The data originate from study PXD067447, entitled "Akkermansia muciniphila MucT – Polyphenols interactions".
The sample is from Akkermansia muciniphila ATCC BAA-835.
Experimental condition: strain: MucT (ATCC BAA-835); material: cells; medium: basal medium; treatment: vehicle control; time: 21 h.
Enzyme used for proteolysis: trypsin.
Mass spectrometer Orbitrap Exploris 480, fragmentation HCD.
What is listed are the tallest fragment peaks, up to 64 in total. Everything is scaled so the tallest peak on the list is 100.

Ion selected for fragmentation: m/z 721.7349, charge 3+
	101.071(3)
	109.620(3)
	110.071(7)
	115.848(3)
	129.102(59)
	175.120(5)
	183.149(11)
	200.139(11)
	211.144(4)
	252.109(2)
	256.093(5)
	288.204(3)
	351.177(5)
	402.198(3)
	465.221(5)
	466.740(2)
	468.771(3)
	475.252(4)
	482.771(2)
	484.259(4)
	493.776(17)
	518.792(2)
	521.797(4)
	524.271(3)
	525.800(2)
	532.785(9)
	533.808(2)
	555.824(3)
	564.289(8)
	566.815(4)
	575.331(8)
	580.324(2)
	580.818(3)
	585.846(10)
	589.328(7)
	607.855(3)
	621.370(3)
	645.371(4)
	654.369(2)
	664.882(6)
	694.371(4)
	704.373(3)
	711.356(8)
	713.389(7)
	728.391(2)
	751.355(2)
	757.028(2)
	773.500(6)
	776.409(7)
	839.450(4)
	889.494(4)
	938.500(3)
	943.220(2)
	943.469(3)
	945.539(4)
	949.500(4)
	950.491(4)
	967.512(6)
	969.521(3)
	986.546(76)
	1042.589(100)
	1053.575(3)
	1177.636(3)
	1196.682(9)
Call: VNHNVFKQPIPLMENVKR
Certainty: very strong, 99%
Other contenders: none
Elemental formula: C97H159N29O25S
Theoretical neutral mass: 2162.1783 Da
Precursor error: +2.1 ppm
Bonds covered: 12 of 17
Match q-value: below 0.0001
Protein: Aminoglycoside phosphotransferase domain-containing protein (Amuc_0030, B2UL88)
Protein positions: 50-67
Organism: Akkermansia muciniphila
Precursor neutral mass: 2162.183 Da
Order not fixed by the main ion series: V1-H3, E14-K17
Fragment annotation: 175.12: y1, 645.37: y5, 776.41: y6, 889.49: y7, 986.55: y8, 493.78: y8 2+, 1196.68: y10, 351.18: b3, 465.22: b4, 564.29: b5, 711.36: b6, 839.45: b7, 967.51: b8, 484.26: b8 2+, 532.79: b9 2+, 589.33: b10 2+, 969.52: y8-NH3, 949.50: b8-H2O, 950.49: b8-NH3, 475.25: b8-H2O 2+, 524.27: b9-NH3 2+, 580.32: b10-H2O 2+, 580.82: b10-NH3 2+, 183.15: internal-PI-CO, 211.14: internal-PI, 252.11: internal-NH, 101.07: Q immonium, 110.07: H immonium